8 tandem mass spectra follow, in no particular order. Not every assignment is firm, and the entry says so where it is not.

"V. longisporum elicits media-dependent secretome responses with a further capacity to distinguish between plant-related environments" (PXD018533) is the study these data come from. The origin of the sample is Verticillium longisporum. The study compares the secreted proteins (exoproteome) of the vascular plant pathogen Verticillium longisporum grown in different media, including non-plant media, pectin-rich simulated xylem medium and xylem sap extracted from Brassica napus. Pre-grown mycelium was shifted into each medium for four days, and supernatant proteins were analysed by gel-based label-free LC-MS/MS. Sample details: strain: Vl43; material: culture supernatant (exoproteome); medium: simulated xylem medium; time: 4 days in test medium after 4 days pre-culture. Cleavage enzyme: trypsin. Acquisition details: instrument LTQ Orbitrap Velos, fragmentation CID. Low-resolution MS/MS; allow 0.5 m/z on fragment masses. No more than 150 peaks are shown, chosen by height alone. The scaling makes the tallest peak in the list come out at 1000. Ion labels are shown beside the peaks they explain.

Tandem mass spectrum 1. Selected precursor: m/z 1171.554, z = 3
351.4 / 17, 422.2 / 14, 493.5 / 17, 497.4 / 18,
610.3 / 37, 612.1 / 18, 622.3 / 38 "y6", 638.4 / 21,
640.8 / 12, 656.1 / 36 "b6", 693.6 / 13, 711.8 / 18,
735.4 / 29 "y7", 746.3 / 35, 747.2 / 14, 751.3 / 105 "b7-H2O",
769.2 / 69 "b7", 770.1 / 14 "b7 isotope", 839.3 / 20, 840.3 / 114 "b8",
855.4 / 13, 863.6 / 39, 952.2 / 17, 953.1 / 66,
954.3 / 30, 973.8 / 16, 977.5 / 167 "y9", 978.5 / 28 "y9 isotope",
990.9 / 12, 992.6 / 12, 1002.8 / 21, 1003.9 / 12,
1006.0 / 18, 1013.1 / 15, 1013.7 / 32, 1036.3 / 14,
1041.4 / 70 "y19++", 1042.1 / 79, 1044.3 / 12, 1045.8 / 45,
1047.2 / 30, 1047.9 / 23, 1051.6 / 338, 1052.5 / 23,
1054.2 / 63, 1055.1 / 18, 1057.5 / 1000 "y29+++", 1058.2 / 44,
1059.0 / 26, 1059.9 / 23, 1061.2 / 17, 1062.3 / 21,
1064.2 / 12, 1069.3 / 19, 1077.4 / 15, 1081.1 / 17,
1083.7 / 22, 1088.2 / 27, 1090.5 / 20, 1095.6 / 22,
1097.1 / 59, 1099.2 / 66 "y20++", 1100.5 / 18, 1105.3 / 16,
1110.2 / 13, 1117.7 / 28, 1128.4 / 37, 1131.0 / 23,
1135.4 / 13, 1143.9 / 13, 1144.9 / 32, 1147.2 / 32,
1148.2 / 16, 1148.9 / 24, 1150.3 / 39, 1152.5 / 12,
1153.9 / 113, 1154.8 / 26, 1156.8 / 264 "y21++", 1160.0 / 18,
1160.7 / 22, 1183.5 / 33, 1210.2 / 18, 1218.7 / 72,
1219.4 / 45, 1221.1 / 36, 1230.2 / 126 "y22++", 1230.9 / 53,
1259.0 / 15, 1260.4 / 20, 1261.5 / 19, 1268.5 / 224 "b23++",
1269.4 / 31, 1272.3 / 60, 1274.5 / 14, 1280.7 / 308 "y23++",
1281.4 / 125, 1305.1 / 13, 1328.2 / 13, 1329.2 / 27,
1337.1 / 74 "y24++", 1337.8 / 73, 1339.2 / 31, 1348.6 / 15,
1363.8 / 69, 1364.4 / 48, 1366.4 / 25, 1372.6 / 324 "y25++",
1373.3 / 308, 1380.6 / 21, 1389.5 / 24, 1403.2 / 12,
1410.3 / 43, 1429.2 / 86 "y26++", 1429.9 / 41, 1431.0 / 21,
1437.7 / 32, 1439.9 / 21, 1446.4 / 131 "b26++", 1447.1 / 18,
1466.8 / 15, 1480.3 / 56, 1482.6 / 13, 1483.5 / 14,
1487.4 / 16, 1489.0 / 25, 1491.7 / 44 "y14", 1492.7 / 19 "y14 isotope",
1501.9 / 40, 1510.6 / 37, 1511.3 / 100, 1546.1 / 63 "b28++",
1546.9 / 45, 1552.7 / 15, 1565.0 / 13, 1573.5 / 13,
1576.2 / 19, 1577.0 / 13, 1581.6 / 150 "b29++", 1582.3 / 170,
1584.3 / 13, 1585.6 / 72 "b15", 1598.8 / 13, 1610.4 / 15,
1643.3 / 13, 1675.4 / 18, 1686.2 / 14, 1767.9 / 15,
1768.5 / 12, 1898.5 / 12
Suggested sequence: C[+39.9949]TVPNTIALTFDDGPHIWTENAVNQLEAAGM[+15.9949]K, 0.65 / something unlisted, 0.35

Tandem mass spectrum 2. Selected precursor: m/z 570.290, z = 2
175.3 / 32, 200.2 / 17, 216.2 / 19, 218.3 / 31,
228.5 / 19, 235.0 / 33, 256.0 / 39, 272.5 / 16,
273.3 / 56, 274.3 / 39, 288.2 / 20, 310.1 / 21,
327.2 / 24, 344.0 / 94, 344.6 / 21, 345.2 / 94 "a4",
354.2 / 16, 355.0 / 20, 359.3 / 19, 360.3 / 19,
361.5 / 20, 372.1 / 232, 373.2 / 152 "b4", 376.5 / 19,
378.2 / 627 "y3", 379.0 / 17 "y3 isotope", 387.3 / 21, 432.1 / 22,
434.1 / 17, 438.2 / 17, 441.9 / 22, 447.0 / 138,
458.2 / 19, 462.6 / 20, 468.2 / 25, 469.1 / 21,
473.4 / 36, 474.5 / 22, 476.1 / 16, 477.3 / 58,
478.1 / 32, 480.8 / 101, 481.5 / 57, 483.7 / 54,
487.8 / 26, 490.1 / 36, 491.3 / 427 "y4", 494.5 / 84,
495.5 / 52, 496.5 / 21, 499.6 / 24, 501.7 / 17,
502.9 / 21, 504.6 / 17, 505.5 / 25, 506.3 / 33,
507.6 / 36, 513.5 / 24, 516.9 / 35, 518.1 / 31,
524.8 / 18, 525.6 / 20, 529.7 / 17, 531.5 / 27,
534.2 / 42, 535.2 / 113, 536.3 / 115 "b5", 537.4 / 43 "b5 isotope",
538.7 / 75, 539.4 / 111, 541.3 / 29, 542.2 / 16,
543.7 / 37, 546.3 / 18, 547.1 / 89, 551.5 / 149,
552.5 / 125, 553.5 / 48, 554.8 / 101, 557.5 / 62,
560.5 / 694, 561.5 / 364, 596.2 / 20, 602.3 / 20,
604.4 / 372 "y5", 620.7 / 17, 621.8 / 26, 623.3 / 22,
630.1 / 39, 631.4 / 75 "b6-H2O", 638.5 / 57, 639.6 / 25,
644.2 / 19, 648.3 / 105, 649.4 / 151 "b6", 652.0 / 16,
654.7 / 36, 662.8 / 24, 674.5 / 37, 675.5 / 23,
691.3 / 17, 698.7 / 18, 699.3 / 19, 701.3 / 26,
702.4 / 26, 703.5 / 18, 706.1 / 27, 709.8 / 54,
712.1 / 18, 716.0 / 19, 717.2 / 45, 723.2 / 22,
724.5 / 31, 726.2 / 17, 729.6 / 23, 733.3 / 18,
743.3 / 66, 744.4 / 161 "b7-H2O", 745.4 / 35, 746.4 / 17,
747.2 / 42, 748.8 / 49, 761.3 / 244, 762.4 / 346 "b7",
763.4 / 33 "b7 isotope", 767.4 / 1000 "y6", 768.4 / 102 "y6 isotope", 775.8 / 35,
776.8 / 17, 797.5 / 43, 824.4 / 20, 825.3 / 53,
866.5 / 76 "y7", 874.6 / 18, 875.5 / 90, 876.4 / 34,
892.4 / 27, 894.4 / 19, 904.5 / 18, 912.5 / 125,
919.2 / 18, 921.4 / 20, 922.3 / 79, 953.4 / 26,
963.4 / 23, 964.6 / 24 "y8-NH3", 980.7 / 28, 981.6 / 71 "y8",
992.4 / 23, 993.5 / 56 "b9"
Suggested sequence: GTN[+0.9840]VYILC[+57.0215]AK, 0.98
Molecular formula: C50H82N12O16S
Backbone bonds with an ion: 7 of 9
Order not fixed by the main ion series: G1-T2, C8-A9

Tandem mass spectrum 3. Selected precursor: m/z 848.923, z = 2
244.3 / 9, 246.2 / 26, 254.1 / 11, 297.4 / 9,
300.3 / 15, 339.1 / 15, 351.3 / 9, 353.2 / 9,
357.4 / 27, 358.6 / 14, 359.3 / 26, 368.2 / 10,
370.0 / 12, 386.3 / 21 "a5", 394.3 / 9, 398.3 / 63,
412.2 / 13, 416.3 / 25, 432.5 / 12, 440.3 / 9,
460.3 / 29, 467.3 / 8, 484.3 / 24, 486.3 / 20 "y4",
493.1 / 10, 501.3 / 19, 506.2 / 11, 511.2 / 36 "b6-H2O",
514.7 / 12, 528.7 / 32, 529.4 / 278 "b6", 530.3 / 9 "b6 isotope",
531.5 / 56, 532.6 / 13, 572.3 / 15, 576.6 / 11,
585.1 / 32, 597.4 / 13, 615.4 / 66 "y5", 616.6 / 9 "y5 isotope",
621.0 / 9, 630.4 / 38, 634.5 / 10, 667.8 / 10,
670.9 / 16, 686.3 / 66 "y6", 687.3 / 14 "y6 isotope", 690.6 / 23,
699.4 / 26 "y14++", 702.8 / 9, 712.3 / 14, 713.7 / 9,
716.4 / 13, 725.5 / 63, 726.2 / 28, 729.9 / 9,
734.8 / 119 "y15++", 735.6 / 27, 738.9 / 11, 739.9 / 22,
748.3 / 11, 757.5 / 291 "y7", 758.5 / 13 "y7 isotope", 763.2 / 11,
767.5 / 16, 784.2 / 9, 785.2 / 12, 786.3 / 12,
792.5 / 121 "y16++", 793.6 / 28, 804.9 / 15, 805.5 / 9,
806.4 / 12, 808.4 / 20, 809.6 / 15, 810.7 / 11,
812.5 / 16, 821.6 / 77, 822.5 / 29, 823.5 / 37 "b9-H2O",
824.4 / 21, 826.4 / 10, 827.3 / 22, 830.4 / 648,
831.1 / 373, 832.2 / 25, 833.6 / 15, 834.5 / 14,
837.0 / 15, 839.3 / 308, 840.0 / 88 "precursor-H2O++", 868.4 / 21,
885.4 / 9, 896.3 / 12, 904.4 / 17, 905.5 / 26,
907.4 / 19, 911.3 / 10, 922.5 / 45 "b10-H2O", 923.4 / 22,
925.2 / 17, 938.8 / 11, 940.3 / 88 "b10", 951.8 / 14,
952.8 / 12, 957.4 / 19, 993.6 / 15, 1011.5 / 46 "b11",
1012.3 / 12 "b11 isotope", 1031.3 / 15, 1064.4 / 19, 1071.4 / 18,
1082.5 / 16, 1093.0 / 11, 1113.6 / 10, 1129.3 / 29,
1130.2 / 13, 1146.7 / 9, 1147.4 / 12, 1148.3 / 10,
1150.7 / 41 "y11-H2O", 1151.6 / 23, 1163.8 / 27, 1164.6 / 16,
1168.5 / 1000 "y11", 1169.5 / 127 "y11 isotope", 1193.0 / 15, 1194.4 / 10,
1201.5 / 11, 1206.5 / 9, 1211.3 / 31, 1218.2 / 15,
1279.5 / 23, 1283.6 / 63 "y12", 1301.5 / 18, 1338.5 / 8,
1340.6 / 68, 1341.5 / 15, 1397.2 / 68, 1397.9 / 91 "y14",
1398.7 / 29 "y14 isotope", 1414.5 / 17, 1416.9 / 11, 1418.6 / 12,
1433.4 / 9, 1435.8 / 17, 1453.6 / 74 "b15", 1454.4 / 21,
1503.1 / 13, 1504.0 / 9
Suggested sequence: LN[+0.9840]AGGDPNTVAAEELPK, 0.98
Molecular formula: C72H117N19O28
Backbone bonds with an ion: 10 of 16
Order not fixed by the main ion series: P7-V10, E14-L15, P16-K17

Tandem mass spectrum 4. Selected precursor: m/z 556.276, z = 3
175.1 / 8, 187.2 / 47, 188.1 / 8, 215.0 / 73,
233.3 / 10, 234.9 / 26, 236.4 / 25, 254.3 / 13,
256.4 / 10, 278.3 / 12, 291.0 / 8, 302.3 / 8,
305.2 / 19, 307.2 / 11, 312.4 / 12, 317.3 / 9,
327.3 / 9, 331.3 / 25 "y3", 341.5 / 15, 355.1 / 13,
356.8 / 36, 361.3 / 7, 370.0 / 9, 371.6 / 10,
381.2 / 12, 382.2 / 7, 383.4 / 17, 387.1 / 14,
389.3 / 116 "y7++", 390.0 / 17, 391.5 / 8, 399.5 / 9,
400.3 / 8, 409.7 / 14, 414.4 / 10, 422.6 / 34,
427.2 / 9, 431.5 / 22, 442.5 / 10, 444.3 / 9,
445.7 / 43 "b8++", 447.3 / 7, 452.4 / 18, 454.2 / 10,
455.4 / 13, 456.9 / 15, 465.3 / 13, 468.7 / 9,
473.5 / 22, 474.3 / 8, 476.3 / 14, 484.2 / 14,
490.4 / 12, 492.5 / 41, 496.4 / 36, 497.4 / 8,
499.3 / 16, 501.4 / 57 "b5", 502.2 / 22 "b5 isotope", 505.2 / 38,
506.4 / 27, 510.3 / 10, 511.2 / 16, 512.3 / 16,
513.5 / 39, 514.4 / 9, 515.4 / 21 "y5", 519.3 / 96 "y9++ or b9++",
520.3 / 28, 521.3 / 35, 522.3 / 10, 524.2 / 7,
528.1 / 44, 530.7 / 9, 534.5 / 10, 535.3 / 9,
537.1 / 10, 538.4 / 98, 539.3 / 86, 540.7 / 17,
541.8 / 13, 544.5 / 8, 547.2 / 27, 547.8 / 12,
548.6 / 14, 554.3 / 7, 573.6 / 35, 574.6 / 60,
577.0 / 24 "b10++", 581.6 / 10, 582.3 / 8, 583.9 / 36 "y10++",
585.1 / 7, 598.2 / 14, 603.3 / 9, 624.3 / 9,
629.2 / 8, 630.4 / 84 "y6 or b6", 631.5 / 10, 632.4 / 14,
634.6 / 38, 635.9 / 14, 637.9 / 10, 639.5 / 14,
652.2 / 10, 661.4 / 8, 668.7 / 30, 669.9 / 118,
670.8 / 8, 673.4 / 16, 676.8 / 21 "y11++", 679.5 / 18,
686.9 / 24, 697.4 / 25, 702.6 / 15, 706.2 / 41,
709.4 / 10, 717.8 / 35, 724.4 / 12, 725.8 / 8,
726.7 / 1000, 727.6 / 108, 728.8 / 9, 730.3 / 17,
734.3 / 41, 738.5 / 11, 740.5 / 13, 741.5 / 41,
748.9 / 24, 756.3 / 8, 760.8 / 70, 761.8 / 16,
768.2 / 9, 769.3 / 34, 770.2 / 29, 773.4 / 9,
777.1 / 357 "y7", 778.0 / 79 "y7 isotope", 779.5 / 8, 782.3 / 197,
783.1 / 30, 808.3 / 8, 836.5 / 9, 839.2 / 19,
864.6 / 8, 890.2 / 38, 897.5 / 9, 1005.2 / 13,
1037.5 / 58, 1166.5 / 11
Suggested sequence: GAADWQ[+0.9840]PYFDALLAK, 0.98
Molecular formula: C79H111N17O23
Backbone bonds with an ion: 5 of 14
Order not fixed by the main ion series: G1-D4, Q6-Y8, F9-D10, A11-L12, L13-K15

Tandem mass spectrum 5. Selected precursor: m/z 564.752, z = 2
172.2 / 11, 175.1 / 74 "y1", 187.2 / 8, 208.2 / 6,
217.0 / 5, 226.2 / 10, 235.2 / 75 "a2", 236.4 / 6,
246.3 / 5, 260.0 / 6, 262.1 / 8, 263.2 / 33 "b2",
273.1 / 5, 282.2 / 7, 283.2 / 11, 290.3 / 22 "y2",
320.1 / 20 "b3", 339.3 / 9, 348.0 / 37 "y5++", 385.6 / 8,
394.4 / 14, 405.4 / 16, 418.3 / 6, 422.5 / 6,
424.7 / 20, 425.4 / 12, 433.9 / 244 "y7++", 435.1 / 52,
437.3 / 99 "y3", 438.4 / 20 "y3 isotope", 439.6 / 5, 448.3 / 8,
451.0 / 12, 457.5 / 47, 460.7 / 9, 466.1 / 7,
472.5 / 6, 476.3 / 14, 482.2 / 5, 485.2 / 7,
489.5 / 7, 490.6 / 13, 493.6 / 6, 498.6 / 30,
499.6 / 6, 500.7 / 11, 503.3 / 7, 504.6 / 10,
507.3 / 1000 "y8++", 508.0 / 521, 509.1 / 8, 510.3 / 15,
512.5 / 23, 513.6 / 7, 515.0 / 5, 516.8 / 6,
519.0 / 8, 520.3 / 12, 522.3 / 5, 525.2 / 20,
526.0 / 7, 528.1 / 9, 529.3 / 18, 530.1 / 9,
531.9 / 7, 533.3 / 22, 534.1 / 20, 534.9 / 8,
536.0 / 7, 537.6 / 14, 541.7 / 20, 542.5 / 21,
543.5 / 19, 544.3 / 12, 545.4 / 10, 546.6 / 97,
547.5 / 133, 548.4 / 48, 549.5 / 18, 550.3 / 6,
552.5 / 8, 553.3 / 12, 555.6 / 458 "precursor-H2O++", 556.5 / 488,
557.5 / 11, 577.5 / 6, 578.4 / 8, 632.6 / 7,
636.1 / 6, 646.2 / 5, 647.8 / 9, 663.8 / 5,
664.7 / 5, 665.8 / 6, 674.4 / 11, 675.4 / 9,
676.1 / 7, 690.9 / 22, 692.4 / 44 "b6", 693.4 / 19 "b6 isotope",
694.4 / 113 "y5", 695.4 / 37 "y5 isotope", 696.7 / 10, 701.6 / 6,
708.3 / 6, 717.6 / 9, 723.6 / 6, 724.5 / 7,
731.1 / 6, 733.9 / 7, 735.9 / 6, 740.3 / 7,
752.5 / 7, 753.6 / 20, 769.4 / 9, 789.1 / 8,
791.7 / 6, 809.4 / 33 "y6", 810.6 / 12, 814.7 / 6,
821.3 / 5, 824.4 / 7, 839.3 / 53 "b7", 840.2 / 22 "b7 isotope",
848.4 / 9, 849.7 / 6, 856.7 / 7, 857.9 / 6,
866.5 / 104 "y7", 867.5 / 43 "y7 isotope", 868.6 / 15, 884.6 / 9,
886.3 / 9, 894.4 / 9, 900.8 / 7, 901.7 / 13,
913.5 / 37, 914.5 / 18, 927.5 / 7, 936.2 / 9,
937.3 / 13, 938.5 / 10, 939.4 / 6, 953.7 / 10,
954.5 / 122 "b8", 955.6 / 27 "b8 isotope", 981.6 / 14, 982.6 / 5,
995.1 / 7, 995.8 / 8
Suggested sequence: DFGN[+0.9840]KEFDR, 0.99
Molecular formula: C49H69N13O18
Backbone bonds with an ion: 7 of 8
Order not fixed by the main ion series: K5-E6

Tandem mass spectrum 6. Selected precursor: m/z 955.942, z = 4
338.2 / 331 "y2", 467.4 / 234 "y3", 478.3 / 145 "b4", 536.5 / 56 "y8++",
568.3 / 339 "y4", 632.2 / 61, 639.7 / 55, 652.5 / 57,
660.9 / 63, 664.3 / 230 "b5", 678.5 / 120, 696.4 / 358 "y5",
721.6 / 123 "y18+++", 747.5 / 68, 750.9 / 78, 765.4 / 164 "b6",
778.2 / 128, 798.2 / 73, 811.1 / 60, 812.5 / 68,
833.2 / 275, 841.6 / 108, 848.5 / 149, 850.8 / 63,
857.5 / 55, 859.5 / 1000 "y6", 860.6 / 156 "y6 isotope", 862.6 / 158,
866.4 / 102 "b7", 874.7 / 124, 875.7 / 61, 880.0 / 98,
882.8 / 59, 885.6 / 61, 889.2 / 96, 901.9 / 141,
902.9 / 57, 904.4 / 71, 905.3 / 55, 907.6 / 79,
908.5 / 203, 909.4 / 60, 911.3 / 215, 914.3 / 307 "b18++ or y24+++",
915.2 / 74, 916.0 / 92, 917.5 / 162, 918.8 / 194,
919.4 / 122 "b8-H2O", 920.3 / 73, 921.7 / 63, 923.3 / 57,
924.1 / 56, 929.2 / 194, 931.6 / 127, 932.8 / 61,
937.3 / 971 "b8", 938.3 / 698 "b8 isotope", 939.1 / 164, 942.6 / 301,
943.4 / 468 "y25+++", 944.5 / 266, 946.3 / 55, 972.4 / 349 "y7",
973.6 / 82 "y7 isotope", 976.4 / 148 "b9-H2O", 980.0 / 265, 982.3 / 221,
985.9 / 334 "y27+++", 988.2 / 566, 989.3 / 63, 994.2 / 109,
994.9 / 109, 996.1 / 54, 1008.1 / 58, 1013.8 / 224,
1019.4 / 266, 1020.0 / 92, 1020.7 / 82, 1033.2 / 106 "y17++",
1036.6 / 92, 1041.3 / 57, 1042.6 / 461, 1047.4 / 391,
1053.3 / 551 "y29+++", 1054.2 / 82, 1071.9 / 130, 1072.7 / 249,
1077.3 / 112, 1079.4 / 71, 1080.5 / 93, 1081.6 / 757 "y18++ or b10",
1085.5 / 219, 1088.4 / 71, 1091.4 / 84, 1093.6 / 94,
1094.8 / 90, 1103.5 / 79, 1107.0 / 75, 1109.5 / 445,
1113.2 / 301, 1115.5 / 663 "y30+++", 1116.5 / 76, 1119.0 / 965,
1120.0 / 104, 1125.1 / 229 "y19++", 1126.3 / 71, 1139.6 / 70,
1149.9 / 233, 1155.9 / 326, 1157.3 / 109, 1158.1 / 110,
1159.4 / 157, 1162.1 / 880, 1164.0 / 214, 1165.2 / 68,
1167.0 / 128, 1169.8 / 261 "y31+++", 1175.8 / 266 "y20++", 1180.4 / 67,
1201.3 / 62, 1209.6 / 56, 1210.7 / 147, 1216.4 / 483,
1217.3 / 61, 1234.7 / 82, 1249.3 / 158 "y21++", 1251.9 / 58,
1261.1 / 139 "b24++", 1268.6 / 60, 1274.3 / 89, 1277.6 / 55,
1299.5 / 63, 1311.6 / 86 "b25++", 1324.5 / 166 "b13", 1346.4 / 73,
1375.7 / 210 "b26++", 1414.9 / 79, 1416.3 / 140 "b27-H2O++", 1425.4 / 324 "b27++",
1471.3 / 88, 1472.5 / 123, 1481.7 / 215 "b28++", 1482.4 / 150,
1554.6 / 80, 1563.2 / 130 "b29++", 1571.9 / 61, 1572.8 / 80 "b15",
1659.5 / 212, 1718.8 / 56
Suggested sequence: DAQYWTTAGSN[+0.9840]GAFTSPAMKP[+15.9949]GTYTQVLYQTEYR, 0.55 / DAQYWTTAGSN[+0.9840]GAFTSPAM[+15.9949]KPGTYTQVLYQTEYR, 0.30 / something unlisted, 0.15
The peaks do not settle the modification site.

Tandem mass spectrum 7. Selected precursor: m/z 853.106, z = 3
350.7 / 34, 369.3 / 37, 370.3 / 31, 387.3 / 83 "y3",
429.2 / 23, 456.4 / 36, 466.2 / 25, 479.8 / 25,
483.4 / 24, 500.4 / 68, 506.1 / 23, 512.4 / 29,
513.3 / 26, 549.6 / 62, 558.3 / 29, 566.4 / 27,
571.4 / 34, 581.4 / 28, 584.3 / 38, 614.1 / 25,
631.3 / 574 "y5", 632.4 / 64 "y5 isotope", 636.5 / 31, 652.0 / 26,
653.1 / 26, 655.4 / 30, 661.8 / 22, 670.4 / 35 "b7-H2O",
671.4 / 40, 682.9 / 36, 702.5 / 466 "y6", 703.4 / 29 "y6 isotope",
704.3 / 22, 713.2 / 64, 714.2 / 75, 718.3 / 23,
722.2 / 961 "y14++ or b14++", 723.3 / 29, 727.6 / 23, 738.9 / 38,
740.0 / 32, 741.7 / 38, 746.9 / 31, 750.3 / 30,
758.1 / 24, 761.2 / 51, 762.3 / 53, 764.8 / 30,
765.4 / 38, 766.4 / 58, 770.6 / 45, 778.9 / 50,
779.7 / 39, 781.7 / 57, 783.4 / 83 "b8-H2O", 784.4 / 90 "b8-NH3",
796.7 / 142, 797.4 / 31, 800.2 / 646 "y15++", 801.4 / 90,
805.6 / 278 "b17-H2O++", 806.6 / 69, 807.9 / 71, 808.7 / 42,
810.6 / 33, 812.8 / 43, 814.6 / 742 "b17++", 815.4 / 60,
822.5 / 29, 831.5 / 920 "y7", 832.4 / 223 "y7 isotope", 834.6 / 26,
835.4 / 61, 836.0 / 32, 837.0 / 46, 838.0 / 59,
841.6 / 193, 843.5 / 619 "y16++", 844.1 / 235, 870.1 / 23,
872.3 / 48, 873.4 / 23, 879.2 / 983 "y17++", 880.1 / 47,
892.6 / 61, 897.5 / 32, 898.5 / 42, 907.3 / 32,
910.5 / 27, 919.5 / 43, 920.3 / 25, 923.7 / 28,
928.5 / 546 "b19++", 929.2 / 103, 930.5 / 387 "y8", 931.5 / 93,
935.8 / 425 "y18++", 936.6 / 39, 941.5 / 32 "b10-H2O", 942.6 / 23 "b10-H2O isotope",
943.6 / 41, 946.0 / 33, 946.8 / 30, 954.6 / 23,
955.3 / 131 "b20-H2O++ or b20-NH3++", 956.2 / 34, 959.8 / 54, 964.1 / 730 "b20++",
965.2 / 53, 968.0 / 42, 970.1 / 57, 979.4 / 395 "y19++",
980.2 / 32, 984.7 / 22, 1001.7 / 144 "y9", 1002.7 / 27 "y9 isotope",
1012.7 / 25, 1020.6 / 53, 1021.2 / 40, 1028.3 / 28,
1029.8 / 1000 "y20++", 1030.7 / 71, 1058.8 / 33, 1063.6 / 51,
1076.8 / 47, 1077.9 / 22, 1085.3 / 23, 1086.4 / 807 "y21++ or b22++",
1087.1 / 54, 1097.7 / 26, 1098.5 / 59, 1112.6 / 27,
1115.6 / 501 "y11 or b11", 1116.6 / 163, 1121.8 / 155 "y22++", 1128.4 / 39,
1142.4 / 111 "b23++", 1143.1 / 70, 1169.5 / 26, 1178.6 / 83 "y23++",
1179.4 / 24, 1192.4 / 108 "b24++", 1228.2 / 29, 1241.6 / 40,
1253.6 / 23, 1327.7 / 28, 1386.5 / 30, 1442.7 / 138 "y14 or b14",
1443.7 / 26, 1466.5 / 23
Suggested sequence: SNNAITSIASRPDN[+0.9840]GGAVEAPFIVR, 0.90
Molecular formula: C109H177N33O38
Backbone bonds with an ion: 16 of 24
Order not fixed by the main ion series: S1-N2, A4-I5, R11-G16, P21-F22

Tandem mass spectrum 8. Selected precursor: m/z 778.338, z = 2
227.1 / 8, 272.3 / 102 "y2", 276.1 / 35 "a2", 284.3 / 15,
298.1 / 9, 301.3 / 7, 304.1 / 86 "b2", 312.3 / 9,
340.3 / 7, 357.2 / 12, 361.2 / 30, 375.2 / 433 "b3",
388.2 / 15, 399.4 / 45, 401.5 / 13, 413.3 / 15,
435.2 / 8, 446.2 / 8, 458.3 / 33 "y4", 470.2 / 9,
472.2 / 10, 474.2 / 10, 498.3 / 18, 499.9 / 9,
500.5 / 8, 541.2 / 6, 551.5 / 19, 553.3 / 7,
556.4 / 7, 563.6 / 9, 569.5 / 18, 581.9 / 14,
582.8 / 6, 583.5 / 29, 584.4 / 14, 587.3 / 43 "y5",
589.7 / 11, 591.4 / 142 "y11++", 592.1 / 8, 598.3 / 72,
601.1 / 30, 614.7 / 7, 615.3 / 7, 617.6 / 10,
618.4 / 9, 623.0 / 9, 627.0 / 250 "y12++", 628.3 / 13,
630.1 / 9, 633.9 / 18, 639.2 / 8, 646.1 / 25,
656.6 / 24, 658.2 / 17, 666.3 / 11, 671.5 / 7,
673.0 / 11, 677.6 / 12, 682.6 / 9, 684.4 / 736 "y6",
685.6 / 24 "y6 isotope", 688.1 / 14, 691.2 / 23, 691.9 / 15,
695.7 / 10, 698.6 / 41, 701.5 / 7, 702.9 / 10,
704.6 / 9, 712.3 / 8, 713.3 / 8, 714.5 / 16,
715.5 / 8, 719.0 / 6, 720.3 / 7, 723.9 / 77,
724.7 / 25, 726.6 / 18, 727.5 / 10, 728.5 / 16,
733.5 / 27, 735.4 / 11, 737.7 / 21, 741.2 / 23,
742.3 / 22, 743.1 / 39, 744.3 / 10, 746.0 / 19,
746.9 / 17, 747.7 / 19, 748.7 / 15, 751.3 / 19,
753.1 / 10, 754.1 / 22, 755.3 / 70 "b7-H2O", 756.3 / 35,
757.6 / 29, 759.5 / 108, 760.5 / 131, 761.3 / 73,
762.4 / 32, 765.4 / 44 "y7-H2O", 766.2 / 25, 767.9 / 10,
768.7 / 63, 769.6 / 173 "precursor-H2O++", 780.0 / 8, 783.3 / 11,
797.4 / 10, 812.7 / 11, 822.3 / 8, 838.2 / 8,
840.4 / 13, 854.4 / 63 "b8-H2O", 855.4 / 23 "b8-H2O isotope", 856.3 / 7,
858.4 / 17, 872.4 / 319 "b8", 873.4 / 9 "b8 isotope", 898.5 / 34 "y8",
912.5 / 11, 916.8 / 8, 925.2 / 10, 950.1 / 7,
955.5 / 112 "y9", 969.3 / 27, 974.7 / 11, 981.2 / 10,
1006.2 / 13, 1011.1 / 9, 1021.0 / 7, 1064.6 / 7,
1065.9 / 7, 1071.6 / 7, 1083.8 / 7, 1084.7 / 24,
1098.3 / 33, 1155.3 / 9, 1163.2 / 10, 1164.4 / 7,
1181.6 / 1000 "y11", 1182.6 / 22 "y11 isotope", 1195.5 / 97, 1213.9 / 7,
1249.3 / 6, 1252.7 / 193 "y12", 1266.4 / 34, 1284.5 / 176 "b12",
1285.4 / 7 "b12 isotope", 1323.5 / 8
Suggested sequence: C[+71.0371]EAPEGDVPEGEPR, 0.75 / something unlisted, 0.25